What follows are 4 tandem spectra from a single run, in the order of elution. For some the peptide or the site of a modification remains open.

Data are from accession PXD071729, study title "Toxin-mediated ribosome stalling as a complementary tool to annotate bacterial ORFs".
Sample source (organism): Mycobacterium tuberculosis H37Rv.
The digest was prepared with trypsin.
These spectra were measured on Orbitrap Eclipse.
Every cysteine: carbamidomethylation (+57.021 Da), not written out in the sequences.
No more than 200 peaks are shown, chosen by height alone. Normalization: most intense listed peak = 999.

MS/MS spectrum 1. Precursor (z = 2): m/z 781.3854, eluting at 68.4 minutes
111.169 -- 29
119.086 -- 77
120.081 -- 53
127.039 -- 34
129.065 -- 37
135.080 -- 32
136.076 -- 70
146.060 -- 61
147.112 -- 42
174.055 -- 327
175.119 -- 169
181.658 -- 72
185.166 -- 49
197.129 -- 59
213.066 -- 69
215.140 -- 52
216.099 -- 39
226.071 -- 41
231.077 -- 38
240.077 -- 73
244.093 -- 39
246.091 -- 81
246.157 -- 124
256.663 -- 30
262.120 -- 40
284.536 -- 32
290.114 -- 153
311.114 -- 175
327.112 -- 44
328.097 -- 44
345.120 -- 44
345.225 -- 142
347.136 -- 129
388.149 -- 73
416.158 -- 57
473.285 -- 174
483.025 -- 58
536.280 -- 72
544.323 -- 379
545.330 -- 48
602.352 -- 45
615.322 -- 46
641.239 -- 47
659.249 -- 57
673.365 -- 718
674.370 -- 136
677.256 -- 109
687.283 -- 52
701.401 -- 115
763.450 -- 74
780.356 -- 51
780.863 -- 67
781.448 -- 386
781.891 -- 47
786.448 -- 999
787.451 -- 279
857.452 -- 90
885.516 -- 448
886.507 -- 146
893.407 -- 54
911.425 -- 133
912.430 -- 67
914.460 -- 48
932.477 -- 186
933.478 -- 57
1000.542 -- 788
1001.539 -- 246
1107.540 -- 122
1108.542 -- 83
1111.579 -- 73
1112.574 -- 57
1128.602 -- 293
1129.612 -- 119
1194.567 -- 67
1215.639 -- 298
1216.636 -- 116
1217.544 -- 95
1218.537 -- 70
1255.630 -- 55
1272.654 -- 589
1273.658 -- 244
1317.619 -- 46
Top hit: AW[Dioxidation]GSQDVIEAQVAR (highly likely, 90%)
Molecular formula: C66H104N20O24
Calculated mass: 1560.7532 Da
Bonds covered: 12 of 13
Species: Mycobacterium tuberculosis
Precursor neutral mass: 1560.756 Da
Identified fragments: 175.119 y1; 216.099 SQ internal; 244.093 QD internal; 246.157 y2; 262.120 a2; 290.114 b2; 345.225 y3; 347.136 b3; 388.149 GSQD internal; 416.158 b4-H2O; 473.285 y4; 544.323 y5; 545.330 y5 13C; 659.249 b6-H2O; 673.365 y6; 674.370 y6 13C; 677.256 b6; 786.448 y7; 787.451 y7 13C; 885.516 y8; 1000.542 y9; 1001.539 y9 13C; 1111.579 y10-NH3; 1112.574 y10-NH3 13C; 1128.602 y10; 1129.612 y10 13C; 1215.639 y11; 1216.636 y11 13C; 1217.544 b11; 1218.537 b11 13C; 1255.630 y12-NH3; 1272.654 y12; 1273.658 y12 13C

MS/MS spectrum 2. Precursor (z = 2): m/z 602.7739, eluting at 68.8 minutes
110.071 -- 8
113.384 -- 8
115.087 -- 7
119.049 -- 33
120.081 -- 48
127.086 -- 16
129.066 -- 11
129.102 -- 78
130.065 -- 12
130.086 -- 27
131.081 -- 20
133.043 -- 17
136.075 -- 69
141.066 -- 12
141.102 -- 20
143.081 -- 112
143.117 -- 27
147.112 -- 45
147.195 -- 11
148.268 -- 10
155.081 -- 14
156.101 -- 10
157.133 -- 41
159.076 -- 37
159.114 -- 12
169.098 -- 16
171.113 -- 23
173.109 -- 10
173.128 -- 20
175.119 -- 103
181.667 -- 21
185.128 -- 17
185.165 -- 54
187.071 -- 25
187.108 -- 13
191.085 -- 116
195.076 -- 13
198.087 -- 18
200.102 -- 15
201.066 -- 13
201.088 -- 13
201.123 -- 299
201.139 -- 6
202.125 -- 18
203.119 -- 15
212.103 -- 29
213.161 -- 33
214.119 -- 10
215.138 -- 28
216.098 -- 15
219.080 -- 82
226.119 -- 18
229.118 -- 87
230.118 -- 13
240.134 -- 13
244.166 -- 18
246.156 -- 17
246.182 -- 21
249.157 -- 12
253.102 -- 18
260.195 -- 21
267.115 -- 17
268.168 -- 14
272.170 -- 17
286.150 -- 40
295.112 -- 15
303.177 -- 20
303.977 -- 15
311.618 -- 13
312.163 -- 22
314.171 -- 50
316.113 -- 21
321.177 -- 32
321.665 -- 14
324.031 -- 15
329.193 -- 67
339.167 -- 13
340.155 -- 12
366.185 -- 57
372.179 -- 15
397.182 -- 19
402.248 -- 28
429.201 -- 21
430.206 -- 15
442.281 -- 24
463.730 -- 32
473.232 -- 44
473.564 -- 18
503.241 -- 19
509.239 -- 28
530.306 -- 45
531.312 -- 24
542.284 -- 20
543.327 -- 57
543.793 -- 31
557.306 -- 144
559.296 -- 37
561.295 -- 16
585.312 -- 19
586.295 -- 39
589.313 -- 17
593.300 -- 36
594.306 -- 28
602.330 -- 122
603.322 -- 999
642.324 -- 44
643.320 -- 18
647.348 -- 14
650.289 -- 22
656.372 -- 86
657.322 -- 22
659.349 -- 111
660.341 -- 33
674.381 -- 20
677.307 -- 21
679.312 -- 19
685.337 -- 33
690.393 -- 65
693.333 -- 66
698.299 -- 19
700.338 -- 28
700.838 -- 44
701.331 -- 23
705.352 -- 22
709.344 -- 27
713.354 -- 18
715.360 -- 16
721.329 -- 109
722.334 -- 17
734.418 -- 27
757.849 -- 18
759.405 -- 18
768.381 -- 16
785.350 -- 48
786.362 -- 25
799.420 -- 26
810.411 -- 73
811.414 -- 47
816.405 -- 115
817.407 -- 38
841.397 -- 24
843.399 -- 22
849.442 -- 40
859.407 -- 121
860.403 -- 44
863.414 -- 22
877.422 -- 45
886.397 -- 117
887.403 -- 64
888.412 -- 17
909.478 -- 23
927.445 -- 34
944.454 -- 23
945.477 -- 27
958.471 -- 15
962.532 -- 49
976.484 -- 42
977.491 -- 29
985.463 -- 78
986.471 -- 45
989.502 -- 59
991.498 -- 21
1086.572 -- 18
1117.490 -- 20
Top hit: SMVTEFGMSSK as its M+1 isotope (highly likely, 85%)
Molecular formula: C50H82N12O18S2
Calculated mass: 1202.5311 Da
Bonds covered: 6 of 10
Species: Mycobacterium tuberculosis
Precursor neutral mass: 1203.533 Da (M+1 peak)
Identified fragments: 120.081 immonium F; 129.102 y1-H2O; 130.086 y1-NH3; 147.112 y1; 191.085 a2; 201.066 b2-H2O; 219.080 b2; 321.177 y3; 509.239 y5; 785.350 y7; 886.397 y8; 887.403 y8 13C; 888.412 y8 13C2; 985.463 y9; 986.471 y9 13C

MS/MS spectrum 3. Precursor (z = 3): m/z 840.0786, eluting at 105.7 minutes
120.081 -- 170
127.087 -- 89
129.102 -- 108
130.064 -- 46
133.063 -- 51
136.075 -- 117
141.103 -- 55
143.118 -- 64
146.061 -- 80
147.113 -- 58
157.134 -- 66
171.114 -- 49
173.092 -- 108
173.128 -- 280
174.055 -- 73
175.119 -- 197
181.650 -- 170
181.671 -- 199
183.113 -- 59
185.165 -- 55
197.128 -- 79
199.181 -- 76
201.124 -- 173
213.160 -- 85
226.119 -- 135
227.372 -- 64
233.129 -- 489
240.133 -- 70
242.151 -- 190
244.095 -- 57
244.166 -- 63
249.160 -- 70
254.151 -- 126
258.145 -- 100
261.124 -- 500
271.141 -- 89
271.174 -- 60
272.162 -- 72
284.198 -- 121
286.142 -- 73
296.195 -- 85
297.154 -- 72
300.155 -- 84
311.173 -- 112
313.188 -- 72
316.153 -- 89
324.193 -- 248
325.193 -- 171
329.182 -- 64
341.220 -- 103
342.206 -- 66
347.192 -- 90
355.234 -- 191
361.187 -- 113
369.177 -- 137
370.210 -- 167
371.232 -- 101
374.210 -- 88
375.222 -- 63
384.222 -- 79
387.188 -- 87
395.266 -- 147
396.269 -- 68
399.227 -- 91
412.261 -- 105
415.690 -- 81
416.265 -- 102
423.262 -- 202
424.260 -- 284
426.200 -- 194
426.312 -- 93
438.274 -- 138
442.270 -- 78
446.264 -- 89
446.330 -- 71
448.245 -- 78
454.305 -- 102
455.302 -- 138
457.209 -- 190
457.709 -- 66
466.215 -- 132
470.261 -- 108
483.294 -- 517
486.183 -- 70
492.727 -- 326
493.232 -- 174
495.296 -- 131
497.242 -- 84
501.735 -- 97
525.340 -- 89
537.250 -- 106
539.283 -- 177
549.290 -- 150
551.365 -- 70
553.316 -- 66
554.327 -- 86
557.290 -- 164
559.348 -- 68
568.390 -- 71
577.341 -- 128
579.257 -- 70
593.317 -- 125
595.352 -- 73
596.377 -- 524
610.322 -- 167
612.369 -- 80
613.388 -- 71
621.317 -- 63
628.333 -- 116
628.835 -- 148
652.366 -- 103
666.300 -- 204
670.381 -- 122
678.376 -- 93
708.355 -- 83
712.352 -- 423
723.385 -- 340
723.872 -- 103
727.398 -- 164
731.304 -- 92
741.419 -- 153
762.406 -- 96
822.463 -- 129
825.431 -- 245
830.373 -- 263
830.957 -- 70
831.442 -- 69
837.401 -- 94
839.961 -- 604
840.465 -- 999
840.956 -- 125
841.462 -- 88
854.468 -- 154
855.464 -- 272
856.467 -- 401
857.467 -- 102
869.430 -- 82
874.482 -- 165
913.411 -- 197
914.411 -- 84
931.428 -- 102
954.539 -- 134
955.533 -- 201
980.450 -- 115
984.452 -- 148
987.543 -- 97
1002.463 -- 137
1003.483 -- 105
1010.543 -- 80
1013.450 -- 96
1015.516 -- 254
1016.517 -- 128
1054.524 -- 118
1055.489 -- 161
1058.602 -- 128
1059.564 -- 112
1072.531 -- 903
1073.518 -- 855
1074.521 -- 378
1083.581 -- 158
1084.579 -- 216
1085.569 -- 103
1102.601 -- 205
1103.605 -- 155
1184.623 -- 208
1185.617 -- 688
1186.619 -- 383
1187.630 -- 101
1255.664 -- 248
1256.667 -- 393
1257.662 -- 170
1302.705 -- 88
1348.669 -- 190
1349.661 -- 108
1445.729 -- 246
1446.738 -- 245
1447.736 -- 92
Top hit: GPAAESM[Oxidation]AVTAAPYIGW[Trp->Kynurenin]LYTTAEK (highly likely, 90%)
Molecular formula: C113H172N26O37S
Calculated mass: 2517.2097 Da
Bonds covered: 19 of 23
Species: Mycobacterium tuberculosis
Precursor neutral mass: 2517.214 Da
Identified fragments: 127.087 a2; 129.102 y1-H2O; 136.075 immonium Y; 147.113 y1; 226.119 b3; 240.133 PAA internal; 254.151 AVT-H2O internal; 258.145 y2-H2O; 272.162 AVT internal; 297.154 b4; 329.182 y3-H2O; 347.192 y3; 361.187 IGW[Trp->Kynurenin] internal; 369.177 PAAE internal; 374.210 PYI internal; 426.200 b5; 448.245 y4; 549.290 y5; 593.317 y10++; 712.352 y6; 731.304 b8; 825.431 y7; 830.373 b9; 913.411 b10-H2O; 914.411 b10-H2O 13C; 931.428 b10; 984.452 b11-H2O; 1002.463 b11; 1003.483 y18++; 1015.516 y8; 1016.517 y8 13C; 1054.524 y9-H2O; 1055.489 b12-H2O; 1072.531 y9; 1185.617 y10; 1186.619 y10 13C; 1187.630 y10 13C2; 1348.669 y11; 1349.661 y11 13C; 1445.729 y12; 1446.738 y12 13C; 1447.736 y12 13C2

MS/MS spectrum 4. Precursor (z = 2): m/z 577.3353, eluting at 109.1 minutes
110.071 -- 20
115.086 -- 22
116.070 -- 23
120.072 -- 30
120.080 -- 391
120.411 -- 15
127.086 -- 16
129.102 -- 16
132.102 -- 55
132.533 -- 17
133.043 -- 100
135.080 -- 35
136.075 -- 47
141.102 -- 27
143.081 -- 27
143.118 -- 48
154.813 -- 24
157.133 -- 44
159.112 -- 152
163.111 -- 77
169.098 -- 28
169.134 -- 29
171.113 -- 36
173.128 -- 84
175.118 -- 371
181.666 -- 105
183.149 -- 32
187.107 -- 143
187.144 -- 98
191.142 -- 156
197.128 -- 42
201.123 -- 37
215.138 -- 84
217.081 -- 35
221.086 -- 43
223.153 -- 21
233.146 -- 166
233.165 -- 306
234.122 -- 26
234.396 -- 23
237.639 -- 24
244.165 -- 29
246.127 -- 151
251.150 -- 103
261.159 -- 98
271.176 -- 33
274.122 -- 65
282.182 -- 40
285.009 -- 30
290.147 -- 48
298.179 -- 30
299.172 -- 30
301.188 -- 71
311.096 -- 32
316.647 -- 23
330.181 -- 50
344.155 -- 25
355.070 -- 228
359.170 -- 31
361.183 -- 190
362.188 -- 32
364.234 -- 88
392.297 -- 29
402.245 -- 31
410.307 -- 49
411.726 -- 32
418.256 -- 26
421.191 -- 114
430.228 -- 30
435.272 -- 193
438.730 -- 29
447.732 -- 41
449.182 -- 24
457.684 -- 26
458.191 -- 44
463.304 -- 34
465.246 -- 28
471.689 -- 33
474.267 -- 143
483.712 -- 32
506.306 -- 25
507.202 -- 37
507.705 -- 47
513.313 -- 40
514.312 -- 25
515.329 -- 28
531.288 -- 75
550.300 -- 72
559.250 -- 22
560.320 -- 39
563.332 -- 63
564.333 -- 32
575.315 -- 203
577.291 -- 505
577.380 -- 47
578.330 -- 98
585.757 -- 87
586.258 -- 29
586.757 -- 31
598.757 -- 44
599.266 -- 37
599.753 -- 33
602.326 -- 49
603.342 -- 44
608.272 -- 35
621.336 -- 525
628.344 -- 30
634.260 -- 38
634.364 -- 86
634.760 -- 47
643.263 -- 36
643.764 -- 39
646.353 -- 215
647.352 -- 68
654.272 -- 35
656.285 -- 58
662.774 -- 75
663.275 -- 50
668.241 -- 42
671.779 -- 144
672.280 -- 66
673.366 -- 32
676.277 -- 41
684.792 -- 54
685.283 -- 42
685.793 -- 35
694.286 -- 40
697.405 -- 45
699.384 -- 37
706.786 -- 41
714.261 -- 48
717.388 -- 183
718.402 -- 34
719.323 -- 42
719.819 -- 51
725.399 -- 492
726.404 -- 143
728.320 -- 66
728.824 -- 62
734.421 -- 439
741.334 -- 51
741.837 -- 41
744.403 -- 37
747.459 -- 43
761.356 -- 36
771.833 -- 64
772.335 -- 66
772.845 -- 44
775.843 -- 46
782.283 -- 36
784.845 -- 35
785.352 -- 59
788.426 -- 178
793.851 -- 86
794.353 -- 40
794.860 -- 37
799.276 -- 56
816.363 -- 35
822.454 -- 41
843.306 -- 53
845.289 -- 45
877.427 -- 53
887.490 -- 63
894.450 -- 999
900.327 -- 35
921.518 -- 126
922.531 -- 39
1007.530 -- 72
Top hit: LHLVDFPVTL (more likely than not, 70%)
Precursor neutral mass: 1152.656 Da
Identified fragments: 110.071 immonium H; 120.080 immonium F; 132.102 y1; 215.138 y2-H2O; 223.153 a2; 233.146 y2; 251.150 b2; 364.234 b3; 411.726 b7++; 463.304 b4; 560.320 b5-H2O; 697.405 a6; 725.399 b6; 726.404 b6 13C; 822.454 b7; 921.518 b8